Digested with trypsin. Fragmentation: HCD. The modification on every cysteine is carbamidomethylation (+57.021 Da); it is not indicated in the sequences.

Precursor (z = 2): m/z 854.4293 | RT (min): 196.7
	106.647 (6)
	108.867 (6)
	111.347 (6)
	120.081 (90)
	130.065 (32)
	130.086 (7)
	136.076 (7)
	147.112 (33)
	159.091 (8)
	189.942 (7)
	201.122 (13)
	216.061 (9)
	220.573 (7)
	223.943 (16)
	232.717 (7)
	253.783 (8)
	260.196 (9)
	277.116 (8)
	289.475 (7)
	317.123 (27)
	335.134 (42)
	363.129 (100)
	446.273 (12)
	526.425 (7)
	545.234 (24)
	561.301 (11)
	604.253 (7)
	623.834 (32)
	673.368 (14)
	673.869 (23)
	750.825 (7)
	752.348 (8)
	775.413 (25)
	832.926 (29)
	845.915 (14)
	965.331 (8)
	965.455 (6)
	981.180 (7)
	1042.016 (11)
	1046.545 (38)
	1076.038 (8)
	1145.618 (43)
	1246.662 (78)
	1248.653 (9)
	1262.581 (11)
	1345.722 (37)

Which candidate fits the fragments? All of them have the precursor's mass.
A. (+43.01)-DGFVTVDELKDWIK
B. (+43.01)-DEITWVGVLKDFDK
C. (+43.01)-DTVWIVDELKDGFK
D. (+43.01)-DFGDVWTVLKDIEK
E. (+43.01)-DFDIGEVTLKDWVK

A fits best. Ion matches (b and y): 14 for A, 2 for B, 3 for C, 5 for D and 2 for E.

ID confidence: 99%
Interpreted peaks:
120.081	immonium F
130.086	y1-NH3
147.112	y1
159.091	immonium W
201.122	internal-VT
216.061	b2
260.196	y2
335.134	a3
363.129	b3
446.273	y3
545.234	b5-H2O
561.301	y4
623.834	y10²⁺
673.368	y11²⁺
775.413	y13²⁺
845.915	parent-NH3²⁺
1046.545	y8
1145.618	y9
1246.662	y10
1262.581	b11
1345.722	y11